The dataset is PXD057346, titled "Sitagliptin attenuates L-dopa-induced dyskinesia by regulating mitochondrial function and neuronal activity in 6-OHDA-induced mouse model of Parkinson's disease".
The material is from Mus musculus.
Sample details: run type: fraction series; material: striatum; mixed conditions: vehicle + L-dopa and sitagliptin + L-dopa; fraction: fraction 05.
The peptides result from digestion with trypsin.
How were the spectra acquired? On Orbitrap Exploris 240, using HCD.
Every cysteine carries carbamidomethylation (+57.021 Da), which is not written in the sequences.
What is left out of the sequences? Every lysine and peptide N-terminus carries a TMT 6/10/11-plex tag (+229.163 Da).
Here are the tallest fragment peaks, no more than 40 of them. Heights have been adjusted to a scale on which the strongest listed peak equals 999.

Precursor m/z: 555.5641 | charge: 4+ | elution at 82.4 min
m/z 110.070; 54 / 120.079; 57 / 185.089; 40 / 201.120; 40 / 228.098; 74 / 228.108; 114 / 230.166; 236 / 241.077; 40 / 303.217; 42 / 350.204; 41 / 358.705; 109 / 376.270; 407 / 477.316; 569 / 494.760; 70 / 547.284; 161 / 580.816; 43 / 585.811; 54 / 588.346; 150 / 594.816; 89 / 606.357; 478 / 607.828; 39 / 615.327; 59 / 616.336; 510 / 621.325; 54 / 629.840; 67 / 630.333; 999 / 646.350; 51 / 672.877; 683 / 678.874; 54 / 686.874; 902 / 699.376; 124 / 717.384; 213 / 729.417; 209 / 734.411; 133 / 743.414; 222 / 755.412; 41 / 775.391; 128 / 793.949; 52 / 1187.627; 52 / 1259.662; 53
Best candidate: TTDVEGRLSALLQETK (confidence 0.99)
Calculated monoisotopic mass: 2218.2575 Da | Intensity explained: 69% | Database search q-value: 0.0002 | From protein: General vesicular transport factor p115 (Uso1, Q9Z1Z0) | Species: Mus musculus | Measured neutral mass: 2218.227 Da
Peak assignments: 630.333 = b(10)^2, 686.874 = b(11)^2, 477.316 = y(2), 606.357 = y(3), 376.270 = y(1), 230.166 = whole tag, 743.414 = b(12)^2, 717.384 = y(4)-NH3, 547.284 = b(3), 588.346 = y(3)-H2O, 734.411 = y(4), 775.391 = b(5), 358.705 = y(4)-H2O^2, 594.816 = b(9)^2, 494.760 = b(7)^2, 621.325 = b(10)-H2O^2, 585.811 = b(9)-H2O^2, 1259.662 = b(10), 646.350 = b(4), 303.217 = a(1), 201.120 = LS internal